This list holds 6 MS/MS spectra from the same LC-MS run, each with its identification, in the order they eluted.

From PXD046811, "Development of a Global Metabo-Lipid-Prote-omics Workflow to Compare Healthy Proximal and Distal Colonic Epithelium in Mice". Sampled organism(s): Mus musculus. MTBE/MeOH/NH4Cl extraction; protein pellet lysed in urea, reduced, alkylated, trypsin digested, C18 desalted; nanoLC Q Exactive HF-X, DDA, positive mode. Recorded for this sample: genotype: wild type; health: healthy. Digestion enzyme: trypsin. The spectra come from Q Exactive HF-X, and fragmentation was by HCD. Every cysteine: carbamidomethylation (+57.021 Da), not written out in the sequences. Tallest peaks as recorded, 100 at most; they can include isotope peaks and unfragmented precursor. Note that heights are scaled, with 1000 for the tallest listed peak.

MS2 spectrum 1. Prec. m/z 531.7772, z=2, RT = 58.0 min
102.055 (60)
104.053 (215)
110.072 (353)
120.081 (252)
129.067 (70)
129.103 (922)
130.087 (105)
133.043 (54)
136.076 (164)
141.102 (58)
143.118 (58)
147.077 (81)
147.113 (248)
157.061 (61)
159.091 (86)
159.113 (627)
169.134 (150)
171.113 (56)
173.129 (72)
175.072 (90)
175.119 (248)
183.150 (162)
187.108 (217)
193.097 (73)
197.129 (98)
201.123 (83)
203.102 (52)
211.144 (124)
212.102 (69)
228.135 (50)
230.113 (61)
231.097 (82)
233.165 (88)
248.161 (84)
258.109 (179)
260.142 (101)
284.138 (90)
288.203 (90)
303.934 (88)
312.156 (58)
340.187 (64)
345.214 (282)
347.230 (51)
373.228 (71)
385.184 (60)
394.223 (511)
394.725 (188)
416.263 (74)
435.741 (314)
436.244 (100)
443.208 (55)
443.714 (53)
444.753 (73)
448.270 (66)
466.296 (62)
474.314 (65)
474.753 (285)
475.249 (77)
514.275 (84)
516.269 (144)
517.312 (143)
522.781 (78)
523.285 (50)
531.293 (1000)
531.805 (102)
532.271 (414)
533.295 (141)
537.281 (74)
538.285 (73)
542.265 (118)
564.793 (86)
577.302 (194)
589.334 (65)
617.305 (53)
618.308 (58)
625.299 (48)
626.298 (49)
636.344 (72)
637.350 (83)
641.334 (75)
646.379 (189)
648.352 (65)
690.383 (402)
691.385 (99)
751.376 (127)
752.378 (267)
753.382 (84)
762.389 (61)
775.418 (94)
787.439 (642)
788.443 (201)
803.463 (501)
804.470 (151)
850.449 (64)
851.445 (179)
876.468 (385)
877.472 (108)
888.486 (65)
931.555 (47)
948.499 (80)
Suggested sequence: SSTPIEMAVK
Probability: 99%
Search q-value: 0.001
Protein: CTP synthase 2 (Ctps2, P70303)
Order not shown by the fragments: E6-V9
Annotated peaks:
* 102.055 = imm. E
* 104.053 = imm. M
* 129.103 = y1-H2O
* 130.087 = y1-NH3
* 147.077 = a2
* 147.113 = y1
* 157.061 = b2-H2O
* 175.072 = b2
* 258.109 = b3-H2O
* 340.187 = PIE internal
* 394.223 = y7^2
* 394.725 = y7^2 M+1
* 435.741 = y8-H2O^2
* 436.244 = y8-H2O^2 M+1
* 542.265 = PIEMA internal
* 577.302 = y5
* 641.334 = PIEMAV internal
* 690.383 = y6
* 691.385 = y6 M+1
* 787.439 = y7
* 788.443 = y7 M+1
* 888.486 = y8
Probable co-eluting peptide: MKLTDSVLR, 2+, precursor 531.80. Ions: y1 175.119, b2 260.142, y2 288.203, b3 373.228, y5 589.334, y7 803.463, y8 931.555

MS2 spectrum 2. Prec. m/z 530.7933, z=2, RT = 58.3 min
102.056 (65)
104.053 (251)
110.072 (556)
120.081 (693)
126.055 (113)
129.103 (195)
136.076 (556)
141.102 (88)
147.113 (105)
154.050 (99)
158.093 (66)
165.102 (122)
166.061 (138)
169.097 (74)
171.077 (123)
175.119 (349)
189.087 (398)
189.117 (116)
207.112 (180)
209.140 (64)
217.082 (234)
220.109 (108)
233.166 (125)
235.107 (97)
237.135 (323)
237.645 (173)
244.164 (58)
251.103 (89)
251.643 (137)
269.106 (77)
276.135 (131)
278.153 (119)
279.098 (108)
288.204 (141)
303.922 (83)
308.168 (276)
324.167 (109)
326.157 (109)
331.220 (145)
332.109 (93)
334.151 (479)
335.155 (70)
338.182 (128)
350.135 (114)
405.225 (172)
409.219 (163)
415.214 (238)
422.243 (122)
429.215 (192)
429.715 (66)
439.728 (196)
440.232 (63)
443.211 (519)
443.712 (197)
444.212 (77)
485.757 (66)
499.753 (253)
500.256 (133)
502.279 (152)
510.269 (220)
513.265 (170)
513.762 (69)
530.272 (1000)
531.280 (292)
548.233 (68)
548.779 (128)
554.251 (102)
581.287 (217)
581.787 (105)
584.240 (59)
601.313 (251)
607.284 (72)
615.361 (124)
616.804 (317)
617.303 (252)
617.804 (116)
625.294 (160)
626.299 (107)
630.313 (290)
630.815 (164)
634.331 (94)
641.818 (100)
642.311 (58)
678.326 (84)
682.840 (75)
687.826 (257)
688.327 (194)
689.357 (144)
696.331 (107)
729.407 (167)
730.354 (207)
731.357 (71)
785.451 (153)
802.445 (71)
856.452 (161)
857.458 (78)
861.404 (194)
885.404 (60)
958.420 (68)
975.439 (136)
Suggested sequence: FQVQLSNPK
Probability: 90%
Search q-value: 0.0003
Protein: Integrin beta-4 (Itgb4, A2A863)
Order not shown by the fragments: F1-Q2, V3-N7
Annotated peaks:
* 120.081 = imm. F
* 129.103 = y1-H2O
* 147.113 = y1
* 244.164 = y2
* 276.135 = b2
* 785.451 = y7
Probable co-eluting peptide: VHAPPINMESVHMK, 3+, precursor 530.60. Ions: b2 237.135, y2 278.153, b3 308.168, b4 405.225, y5 601.313, b6 615.361, y6 730.354, y8 975.439

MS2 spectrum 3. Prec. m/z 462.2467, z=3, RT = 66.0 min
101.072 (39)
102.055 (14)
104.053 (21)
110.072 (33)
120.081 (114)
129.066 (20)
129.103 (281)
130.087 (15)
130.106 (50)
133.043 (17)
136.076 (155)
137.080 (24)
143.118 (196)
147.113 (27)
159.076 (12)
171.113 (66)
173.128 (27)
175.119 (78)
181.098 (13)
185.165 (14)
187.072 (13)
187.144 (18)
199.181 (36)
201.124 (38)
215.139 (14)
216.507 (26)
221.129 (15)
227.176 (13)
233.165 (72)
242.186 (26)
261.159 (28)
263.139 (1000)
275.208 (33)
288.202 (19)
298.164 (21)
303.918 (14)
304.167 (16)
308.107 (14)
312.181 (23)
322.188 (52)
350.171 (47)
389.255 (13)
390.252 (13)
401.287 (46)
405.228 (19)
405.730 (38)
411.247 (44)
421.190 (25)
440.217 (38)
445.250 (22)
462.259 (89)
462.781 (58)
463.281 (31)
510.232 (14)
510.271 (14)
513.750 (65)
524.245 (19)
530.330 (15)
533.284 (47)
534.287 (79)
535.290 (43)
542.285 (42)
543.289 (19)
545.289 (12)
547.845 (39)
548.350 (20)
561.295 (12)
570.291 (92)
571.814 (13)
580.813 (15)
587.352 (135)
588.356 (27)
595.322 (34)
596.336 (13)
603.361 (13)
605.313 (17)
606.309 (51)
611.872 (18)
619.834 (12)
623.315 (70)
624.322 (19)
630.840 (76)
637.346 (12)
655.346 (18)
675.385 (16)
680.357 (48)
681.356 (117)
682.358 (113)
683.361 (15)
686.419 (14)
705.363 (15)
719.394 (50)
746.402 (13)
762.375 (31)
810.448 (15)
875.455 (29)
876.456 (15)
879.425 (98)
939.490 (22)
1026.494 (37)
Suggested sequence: KAYFLGYMVHR
Probability: 90%
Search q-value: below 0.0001
Protein: DNA-directed RNA polymerase II subunit RPB2 (Polr2b, Q8CFI7)
Order not shown by the fragments: K1-F4, G6-Y7
Annotated peaks:
* 104.053 = imm. M
* 110.072 = imm. H
* 120.081 = imm. F
* 136.076 = imm. Y
* 137.080 = imm. Y M+1
* 175.119 = y1
* 312.181 = y2
* 411.247 = y3
* 510.271 = b4
* 542.285 = y4
* 543.289 = y4 M+1
* 762.375 = y6
* 875.455 = y7
* 876.456 = y7 M+1

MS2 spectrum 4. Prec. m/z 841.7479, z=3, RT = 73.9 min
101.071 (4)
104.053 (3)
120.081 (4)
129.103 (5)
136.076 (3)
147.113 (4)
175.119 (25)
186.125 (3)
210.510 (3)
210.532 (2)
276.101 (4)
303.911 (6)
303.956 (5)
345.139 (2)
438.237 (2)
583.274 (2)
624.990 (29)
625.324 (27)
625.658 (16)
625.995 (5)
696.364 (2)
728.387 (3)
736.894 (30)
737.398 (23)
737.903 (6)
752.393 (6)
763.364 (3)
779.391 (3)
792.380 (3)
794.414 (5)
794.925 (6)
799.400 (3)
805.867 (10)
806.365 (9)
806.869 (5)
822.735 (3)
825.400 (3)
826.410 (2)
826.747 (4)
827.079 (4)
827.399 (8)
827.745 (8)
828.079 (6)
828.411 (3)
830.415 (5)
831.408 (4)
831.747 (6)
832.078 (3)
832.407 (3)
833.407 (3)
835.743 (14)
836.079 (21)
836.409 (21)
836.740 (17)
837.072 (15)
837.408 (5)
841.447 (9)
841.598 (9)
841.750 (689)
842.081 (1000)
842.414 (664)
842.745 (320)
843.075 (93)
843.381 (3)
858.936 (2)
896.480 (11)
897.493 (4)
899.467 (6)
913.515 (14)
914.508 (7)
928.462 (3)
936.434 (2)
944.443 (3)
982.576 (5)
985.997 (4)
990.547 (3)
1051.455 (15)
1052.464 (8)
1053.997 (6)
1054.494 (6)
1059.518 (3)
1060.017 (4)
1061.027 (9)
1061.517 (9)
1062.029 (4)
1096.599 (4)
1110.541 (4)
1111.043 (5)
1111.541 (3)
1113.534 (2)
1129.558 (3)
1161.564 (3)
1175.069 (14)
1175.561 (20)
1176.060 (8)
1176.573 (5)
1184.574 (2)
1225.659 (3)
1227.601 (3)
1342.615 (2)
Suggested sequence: MGSIFDREDQTSSRPGSLAALER
Probability: 90%
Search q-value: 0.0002
Protein: Smoothelin (Smtn, Q921U8)
Order not shown by the fragments: M1-S3, I4-R7, Q10-R14, P15-A20
Annotated peaks:
* 101.071 = imm. Q
* 104.053 = imm. M
* 120.081 = imm. F
* 175.119 = y1
* 276.101 = b3
* 345.139 = DQT internal
* 728.387 = y14-NH3^2
* 736.894 = y14^2
* 737.398 = y14^2 M+1
* 737.903 = y14^2 M+2
* 794.414 = y15^2
* 805.867 = b14^2
* 806.365 = b14^2 M+1
* 806.869 = b14^2 M+2
* 835.743 = precursor-H2O^3
* 836.079 = precursor-H2O^3 M+1
* 836.409 = precursor-H2O^3 M+2
* 836.740 = precursor-H2O^3 M+3
* 841.750 = precursor^3
* 842.081 = precursor^3 M+1
* 842.414 = precursor^3 M+2
* 842.745 = precursor^3 M+3
* 858.936 = y16^2
* 896.480 = y9-NH3
* 913.515 = y9
* 928.462 = y17-NH3^2
* 936.434 = b8
* 985.997 = y18-NH3^2
* 1051.455 = b9
* 1052.464 = b9 M+1
* 1053.997 = b20^2
* 1054.494 = b20^2 M+1
* 1059.518 = y19-NH3^2
* 1060.017 = y19-NH3^2 M+1
* 1110.541 = b21^2
* 1111.043 = b21^2 M+1
* 1111.541 = b21^2 M+2
* 1175.069 = b22^2
* 1175.561 = b22^2 M+1
* 1176.060 = b22^2 M+2
* 1225.659 = y12-H2O

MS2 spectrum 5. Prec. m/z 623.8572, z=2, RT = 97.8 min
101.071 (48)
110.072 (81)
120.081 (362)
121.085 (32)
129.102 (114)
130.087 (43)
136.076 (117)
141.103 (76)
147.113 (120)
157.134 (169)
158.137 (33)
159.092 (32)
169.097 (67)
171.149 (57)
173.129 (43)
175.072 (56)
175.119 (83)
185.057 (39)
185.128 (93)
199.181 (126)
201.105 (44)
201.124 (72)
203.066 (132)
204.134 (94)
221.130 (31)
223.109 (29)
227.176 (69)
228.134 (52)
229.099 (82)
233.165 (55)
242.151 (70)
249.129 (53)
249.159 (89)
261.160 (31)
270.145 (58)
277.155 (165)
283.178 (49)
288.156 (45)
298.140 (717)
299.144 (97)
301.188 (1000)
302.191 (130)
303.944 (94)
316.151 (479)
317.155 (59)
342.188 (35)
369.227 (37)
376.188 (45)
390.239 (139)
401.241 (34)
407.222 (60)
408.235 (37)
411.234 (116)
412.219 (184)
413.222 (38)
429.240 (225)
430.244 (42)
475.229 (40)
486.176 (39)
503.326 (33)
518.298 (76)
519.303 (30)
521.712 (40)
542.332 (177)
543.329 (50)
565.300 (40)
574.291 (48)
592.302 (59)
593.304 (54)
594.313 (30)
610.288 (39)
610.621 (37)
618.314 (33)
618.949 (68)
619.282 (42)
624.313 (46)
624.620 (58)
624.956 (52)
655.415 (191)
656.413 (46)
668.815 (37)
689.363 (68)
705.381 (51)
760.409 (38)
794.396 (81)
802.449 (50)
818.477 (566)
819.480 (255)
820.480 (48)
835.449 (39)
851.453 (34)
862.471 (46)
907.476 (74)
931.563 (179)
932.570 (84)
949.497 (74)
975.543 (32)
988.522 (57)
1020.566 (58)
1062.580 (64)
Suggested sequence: DSLIYLLQPGK
Probability: 99%
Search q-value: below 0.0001
Protein: Thiamine pyrophosphokinase 1 (Tpk1, Q9R0M5)
Order not shown by the fragments: D1-S2, L7-Q8
Annotated peaks:
* 101.071 = imm. Q
* 129.102 = y1-H2O
* 130.087 = y1-NH3
* 136.076 = imm. Y
* 147.113 = y1
* 173.129 = SL-CO internal
* 175.072 = a2
* 185.057 = b2-H2O
* 199.181 = LI-CO internal
* 201.124 = SL internal
* 203.066 = b2
* 204.134 = y2
* 227.176 = LI internal
* 242.151 = LQ internal
* 249.159 = IY-CO internal
* 277.155 = IY internal
* 283.178 = y3-H2O
* 288.156 = a3
* 298.140 = b3-H2O
* 299.144 = b3-H2O M+1
* 301.188 = y3
* 302.191 = y3 M+1
* 316.151 = b3
* 317.155 = b3 M+1
* 390.239 = LIY internal
* 401.241 = a4
* 411.234 = y4-H2O
* 412.219 = y4-NH3
* 413.222 = y4-NH3 M+1
* 429.240 = b4
* 430.244 = b4 M+1
* 503.326 = LIYL internal
* 518.298 = YLLQ internal
* 519.303 = YLLQ internal M+1
* 542.332 = y5
* 574.291 = b5-H2O
* 592.302 = b5
* 655.415 = y6
* 656.413 = y6 M+1
* 705.381 = b6
* 931.563 = y8
* 932.570 = y8 M+1

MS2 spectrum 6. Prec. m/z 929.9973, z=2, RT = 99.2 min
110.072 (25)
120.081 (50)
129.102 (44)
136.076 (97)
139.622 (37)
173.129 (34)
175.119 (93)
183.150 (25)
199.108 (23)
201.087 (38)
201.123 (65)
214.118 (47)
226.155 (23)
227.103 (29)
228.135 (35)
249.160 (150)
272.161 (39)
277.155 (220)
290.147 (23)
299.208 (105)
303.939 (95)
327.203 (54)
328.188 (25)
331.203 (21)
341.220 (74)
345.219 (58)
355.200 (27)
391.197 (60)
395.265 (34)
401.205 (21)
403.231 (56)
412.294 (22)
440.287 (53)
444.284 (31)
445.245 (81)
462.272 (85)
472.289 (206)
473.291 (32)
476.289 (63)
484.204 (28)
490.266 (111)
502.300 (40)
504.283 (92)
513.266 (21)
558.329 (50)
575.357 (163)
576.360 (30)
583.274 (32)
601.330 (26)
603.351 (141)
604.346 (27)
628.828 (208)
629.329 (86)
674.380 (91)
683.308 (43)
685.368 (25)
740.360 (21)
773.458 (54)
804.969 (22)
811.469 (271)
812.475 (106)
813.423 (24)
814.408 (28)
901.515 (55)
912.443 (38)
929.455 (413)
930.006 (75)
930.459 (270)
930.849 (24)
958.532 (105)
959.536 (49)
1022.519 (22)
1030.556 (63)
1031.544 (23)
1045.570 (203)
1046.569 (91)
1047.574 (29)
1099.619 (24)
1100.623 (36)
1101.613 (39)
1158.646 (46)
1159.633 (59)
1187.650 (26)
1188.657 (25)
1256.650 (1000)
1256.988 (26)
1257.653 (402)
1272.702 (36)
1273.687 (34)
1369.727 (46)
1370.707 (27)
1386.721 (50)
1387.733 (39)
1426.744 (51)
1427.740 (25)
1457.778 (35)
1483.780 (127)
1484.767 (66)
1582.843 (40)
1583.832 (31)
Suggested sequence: LYVGGLPEEQVATVLDR
Probability: 99%
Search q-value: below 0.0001
Protein: Agrin (Agrn, A2ASQ1)
Order not shown by the fragments: L1-Y2, P7-E8
Annotated peaks:
* 136.076 = imm. Y
* 173.129 = TV-CO internal
* 175.119 = y1
* 199.108 = PE-CO internal
* 201.123 = TV internal
* 214.118 = VGG internal
* 227.103 = PE internal
* 228.135 = QV internal
* 249.160 = a2
* 272.161 = VAT internal
* 277.155 = b2
* 290.147 = y2
* 327.203 = VGGL internal
* 328.188 = VLD internal
* 403.231 = y3
* 462.272 = a5
* 484.204 = PEEQ internal
* 490.266 = b5
* 502.300 = y4
* 575.357 = a6
* 576.360 = a6 M+1
* 583.274 = PEEQV internal
* 603.351 = b6
* 628.828 = y11^2
* 629.329 = y11^2 M+1
* 674.380 = y6
* 685.368 = y12^2
* 773.458 = y7
* 901.515 = y8
* 930.006 = precursor^2
* 1030.556 = y9
* 1256.650 = b12
* 1257.653 = b12 M+1
* 1369.727 = y12
* 1426.744 = y13
* 1427.740 = y13 M+1
* 1483.780 = y14
* 1582.843 = y15